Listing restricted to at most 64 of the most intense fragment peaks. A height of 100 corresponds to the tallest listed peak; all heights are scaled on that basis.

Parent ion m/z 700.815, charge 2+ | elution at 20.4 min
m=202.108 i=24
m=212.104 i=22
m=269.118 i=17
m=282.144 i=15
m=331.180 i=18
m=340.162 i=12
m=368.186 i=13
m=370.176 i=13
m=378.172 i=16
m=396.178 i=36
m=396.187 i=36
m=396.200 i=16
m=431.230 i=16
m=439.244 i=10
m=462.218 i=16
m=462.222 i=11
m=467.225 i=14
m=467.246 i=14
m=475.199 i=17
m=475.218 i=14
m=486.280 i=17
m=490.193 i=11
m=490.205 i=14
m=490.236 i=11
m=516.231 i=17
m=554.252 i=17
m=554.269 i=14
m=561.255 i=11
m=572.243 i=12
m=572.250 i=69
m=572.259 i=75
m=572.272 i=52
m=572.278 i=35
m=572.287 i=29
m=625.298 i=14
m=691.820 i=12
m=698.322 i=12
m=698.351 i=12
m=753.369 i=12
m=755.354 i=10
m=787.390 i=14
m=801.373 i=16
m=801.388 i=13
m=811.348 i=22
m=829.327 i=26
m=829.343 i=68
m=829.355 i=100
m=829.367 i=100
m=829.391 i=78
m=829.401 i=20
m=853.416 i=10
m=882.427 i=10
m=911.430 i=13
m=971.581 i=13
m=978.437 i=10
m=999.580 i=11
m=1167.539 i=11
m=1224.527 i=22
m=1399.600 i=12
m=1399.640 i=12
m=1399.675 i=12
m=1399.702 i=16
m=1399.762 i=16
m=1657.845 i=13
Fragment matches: y5 = 378.172; y6 = 475.218; y7 = 572.272; y12 = 911.430; b5 = 490.205; b10 = 829.367; b14 = 1167.539; b15 = 1224.527; y7-H2O = 554.252; y8-H2O = 625.298; b10-H2O = 811.348; a5 = 462.222; a10 = 801.373; precursor-H2O++ = 691.820; int. PGG = 212.104; int. PGGGA = 340.162; int. PSGGA = 370.176; int. PPSGGA = 467.225
First choice: MPGGFPGGGAPPSGGAS
How sure: probable, 90%
Mods: none; Formula: C60H89N17O20S; Theoretical neutral mass: 1399.6190 Da; Bond coverage: 6 of 16; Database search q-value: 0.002; Protein match: Heat shock cognate 71 kDa protein (HSPA8, P11142); Residues: 621-637; Taxon: Homo sapiens; Neutral mass: 1399.615 Da

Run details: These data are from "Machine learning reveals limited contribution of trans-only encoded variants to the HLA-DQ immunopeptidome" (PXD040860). Sample: Homo sapiens. The sample: run type: fraction series; strain: IHW09043; material: HLA-homozygous B lymphoblastoid cells; medium: RPMI with 15% fetal bovine serum and sodium pyruvate; extract: HLA-DQ-bound peptides (SPVL3 antibody affinity eluate); fraction: RP-HPLC fraction 19. Enzyme: none (no digestion step). The measurements were made on TripleTOF 5600.